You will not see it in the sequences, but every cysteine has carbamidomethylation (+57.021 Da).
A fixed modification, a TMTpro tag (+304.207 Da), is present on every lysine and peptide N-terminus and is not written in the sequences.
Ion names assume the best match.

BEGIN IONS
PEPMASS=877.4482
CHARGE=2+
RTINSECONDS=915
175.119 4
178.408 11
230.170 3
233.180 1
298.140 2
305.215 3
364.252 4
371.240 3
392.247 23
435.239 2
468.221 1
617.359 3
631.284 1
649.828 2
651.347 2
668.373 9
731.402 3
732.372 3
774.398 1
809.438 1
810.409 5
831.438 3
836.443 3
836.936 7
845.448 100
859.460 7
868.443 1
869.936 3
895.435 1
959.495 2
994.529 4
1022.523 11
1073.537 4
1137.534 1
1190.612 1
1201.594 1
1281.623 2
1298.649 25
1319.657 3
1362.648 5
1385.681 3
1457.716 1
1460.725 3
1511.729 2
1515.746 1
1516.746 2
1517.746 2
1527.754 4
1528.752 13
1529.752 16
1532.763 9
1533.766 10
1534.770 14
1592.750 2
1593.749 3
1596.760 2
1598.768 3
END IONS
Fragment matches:
175.12 → y1
298.14 → internal-PAE
305.22 → cleaved tag
364.25 → a1
371.24 → y3-CH4SO
392.25 → b1
435.24 → y3
468.22 → internal-PQNQ
617.36 → b3
631.28 → internal-PQNQY
668.37 → y6-CH4SO
731.40 → b4
732.37 → y6
831.44 → y7-CH4SO
845.45 → precursor-CH4SO^2
859.46 → b5
868.44 → precursor-H2O^2
895.44 → y7
959.50 → y8-CH4SO
994.53 → a6
1022.52 → b6
1073.54 → y9-CH4SO
1137.53 → y9
1190.61 → b8
1201.59 → y10-CH4SO
1298.65 → y11-CH4SO
1319.66 → b9
1362.65 → y11
First choice: SPQNQYPAELM[Oxidation]R 99%
Modifications: oxidation on M11
Formula: C69[13C]7H121N19[15N]2O24S
Calculated mass: 1752.8790 Da
Mass error: +1.6 ppm
Bonds covered: 8 of 11
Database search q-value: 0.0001
From protein: DNA replication licensing factor MCM7 (MCM7, P33993)
Organism: Homo sapiens
Precursor neutral mass: 1752.882 Da
Order not shown by the fragments: P2-Q3, P7-A8, L10-M11

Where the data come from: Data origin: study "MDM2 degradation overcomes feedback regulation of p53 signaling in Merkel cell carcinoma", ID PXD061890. Taxon: Homo sapiens. Digestion enzyme: trypsin. MS2 spectra: HCD, acquired on Orbitrap Fusion Lumos.